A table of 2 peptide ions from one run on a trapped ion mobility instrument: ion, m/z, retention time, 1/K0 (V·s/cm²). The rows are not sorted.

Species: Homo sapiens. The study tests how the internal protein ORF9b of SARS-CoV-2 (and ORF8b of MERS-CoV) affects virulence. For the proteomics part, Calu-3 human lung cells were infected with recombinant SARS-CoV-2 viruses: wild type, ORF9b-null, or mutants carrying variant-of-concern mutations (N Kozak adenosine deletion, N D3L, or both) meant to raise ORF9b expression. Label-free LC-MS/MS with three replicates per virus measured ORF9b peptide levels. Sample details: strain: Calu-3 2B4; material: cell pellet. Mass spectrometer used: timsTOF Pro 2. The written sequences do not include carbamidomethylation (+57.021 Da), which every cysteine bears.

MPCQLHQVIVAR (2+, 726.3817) RT 25.5 min; 1/K0 = 1.022
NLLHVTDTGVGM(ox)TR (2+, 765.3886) RT 25.5 min; 1/K0 = 1.030